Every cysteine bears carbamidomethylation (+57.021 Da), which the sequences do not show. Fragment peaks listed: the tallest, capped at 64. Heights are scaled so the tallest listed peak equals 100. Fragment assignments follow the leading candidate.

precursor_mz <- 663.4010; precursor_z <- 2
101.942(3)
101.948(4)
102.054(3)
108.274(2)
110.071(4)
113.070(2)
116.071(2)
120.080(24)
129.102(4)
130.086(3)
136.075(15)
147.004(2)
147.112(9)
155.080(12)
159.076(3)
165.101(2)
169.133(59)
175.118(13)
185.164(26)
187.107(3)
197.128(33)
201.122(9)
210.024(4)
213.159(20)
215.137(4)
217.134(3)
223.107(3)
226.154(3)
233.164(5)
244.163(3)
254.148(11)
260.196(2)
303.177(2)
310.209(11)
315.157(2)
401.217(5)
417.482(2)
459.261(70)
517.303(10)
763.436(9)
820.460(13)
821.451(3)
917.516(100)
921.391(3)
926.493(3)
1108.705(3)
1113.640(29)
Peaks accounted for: y1 +R at 175.118, y5 at 517.303, y7 +VF at 763.436, y8 +G at 820.460, y9 +P at 917.516, y9^2+ at 459.261, y11 +PV at 1113.640, b2 +VL at 213.159, b3 +P at 310.209, a2 at 185.164, internal-PG at 155.080, internal-PV-28 at 169.133, internal-PV at 197.128, internal-SL at 201.122, internal-VPG at 254.148, internal-PGVF at 401.217, Imm-F at 120.080
Interpretation: VLPVPGVFSLAAR (99%)
PTMs: none; Molecular formula: C63H104N16O15; Precursor error: +0.6 ppm; Explained intensity: 81%; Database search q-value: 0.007; Order not shown by the fragments: V1-L2, V7-F8, S9-A12

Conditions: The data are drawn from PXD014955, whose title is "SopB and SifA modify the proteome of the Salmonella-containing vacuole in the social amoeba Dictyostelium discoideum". The study's record names Dictyostelium discoideum and Salmonella enterica subsp. enterica serovar Typhimurium str. 14028S. Sample conditions: fraction: gel slice 5. Proteins were cut into peptides with trypsin. MS instrument: Q Exactive | fragmentation: HCD.